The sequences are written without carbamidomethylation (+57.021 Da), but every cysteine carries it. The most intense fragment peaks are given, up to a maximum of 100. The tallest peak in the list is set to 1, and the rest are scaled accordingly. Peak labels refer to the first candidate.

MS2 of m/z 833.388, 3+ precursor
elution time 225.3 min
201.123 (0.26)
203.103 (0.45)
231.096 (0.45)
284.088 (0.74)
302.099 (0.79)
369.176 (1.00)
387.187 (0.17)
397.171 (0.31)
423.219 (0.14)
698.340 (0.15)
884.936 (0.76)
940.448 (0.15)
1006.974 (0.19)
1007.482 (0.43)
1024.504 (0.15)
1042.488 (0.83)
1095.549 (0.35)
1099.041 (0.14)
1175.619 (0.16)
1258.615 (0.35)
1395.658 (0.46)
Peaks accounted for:
ion	m/z
y3 +FEK	423.22
y9	1024.50
y10 +A	1095.55
y11 +Y	1258.62
y12 +H	1395.66
y12²⁺	698.34
y15²⁺ +PYI	884.94
y17²⁺ +DE	1006.97
y18²⁺ +A	1042.49
y19²⁺ +I	1099.04
b3 +EGD	302.10
y9-NH3	1007.48
y16-H2O²⁺	940.45
b3-H2O	284.09
b4-H2O	397.17
First choice: EGDIADEPYIHYAASMQALFEK
Match confidence: 0.90
Other contenders: none close
Chemical formula: C112H164N26O37S; Matched intensity: 71%; Bonds covered: 9 of 21; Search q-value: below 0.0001; From protein: Carbamoyltransferase (PP_4944, Q88D83); Protein positions: 272-293; Measured neutral mass: 2497.142 Da

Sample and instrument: Taxon: Pseudomonas putida KT2440. The sample: strain: PaW85 (KT2440 isogenic); material: whole cells; genotype: truA deletion; medium: M9 glucose + casamino acids; time: mid-log phase. The peptides come from proteins digested with trypsin. The mass spectrometer was LTQ Orbitrap XL.